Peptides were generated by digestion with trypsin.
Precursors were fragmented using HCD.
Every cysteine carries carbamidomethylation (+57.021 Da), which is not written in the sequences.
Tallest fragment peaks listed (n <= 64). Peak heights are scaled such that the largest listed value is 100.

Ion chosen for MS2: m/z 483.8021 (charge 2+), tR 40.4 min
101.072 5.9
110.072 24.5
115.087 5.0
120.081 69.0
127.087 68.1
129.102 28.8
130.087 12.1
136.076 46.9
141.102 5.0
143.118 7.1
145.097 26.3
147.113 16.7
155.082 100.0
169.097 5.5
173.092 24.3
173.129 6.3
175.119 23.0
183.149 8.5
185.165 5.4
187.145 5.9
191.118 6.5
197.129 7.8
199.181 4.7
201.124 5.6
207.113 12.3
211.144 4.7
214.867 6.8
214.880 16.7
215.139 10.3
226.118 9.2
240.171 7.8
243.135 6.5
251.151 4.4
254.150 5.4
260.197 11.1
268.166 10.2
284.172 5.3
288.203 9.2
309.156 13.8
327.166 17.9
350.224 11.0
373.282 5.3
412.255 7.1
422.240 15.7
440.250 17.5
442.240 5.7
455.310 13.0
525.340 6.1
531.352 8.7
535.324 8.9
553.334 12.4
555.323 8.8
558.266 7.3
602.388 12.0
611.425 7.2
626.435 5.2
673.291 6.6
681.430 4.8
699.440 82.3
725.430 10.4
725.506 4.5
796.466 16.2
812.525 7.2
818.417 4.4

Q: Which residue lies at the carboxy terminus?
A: K, that is, lysine.

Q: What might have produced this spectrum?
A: GPLPAGTILK
Confidence: 99%

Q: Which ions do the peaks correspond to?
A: 127.087 is a_2; 129.102 is y_1-H2O; 130.087 is y_1-NH3; 147.113 is y_1; 155.082 is b_2; 226.118 is int. PAG; 240.171 is a_3; 260.197 is y_2; 268.166 is b_3; 327.166 is int. PAGT; 350.224 is y_7++; 373.282 is y_3; 440.250 is int. PAGTI; 531.352 is y_5; 553.334 is int. PAGTIL; 602.388 is y_6; 681.430 is y_7-H2O; 699.440 is y_7; 812.525 is y_8

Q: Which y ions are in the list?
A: y1, y2, y3, y5, y6, y7 and y8.

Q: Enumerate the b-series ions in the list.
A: b2 and b3.

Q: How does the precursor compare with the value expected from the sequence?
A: The error is -1.4 ppm, given a calculated m/z of 483.8028.

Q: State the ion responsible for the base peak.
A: m/z 155.082 = b_2; the first 2 residues (GP), charge 1+.